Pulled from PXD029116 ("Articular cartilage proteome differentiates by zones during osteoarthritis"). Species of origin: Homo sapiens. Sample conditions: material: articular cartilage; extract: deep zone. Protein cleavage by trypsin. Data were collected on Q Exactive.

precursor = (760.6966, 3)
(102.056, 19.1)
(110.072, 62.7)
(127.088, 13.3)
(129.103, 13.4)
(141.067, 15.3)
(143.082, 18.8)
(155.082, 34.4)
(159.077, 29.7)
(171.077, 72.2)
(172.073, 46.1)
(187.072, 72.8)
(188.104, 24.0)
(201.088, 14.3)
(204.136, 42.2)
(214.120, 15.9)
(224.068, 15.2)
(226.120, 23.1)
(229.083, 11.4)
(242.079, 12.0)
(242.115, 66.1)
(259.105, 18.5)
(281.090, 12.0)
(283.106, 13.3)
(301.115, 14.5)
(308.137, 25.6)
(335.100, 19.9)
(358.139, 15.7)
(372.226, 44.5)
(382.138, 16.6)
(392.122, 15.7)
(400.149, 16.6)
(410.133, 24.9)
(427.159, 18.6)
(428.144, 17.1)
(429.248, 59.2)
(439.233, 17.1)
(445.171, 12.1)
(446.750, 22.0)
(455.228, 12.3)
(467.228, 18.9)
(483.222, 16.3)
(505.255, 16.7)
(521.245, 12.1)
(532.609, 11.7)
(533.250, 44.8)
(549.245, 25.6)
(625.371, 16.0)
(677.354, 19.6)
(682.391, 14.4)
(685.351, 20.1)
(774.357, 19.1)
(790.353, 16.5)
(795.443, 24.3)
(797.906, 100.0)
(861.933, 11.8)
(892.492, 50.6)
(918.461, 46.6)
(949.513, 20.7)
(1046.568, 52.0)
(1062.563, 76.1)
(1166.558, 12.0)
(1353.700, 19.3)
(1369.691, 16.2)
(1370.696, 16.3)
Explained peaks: y2 +GK = 204.136, y4 +PA = 372.226, y5 +G = 429.248, y7 +PV = 625.371, y8 +G = 682.391, y9 +P[+15.9949] = 795.443, y10 +P = 892.492, y10^2+ = 446.750, y11 +G = 949.513, y12 +P[+15.9949] = 1062.563, y15 +P[+15.9949]GH = 1369.691, y15^2+ = 685.351, y18^2+ +PGA = 797.906, y20^2+ +GA = 861.933, y21^2+ +P[+15.9949] = 918.461, b2 +GE = 187.072, b3 +N = 301.115, b4 +G = 358.139, b5 +S = 445.171, y1-H2O = 129.103, b3-H2O = 283.106, b5-H2O = 427.159, b5-NH3 = 428.144, a2 = 159.077, internal PG-CO = 127.088, internal P[+15.9949]G-CO = 143.082, internal PG = 155.082, internal P[+15.9949]G = 171.077, internal NG = 172.073, internal SP[+15.9949] = 201.088, internal GAP = 226.120, internal P[+15.9949]GA = 242.115, internal NGS = 259.105, internal P[+15.9949]GH = 308.137, internal P[+15.9949]GAPGA = 467.228, internal PGAP[+15.9949]GH = 533.250, E immonium = 102.056, H immonium = 110.072, y15 13C = 1370.696
Peptide matches:
  GENGSP[+15.9949]GAPGAP[+15.9949]GHP[+15.9949]GPP[+15.9949]GPVGPAGK: speculative
  GENGSP[+15.9949]GAP[+15.9949]GAPGHP[+15.9949]GPP[+15.9949]GPVGPAGK: speculative
  GENGSP[+15.9949]GAP[+15.9949]GAP[+15.9949]GHPGPP[+15.9949]GPVGPAGK: speculative
The doubt is over which residue is modified.
Observed mass: 2279.068 Da